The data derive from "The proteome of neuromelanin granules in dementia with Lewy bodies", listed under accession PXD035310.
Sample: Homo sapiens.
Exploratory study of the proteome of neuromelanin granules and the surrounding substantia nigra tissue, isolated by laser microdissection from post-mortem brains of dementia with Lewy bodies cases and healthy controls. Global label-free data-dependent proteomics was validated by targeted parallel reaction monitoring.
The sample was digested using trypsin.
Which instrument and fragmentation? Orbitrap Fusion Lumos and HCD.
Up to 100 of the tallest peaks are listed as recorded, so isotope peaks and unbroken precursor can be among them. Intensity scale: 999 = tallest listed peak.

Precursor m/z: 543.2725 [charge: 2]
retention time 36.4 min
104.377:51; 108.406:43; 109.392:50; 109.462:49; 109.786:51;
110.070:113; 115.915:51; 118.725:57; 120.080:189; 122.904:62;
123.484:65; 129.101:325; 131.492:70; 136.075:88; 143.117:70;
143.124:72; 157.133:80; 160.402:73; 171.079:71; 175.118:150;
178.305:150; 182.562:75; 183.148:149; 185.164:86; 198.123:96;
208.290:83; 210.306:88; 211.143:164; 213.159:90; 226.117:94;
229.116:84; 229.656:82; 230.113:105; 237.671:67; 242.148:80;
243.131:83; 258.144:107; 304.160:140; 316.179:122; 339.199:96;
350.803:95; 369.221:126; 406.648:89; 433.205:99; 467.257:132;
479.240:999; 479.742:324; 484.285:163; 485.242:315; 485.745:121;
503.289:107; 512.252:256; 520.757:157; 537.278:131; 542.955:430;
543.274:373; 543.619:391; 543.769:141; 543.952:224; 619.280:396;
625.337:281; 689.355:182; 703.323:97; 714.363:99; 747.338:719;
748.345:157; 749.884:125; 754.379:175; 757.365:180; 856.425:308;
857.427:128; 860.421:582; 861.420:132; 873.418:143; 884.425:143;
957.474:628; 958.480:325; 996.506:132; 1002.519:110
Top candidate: (cam)-APIQWEER (prob. 90%)
Modifications: carbamidomethylation on the N-terminus
Calculated mass: 1084.5302 Da
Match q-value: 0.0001
Organism: Homo sapiens
Neutral mass: 1084.530 Da
Assigned peaks:
175.118 → y1
304.160 → y2
433.205 → y3
619.280 → y4
747.338 → y5
860.421 → y6
957.474 → y7
479.240 → y7^2
226.117 → b2
339.199 → b3
467.257 → b4
198.123 → a2
479.742 → y7^2 13C
748.345 → y5 13C
861.420 → y6 13C
958.480 → y7 13C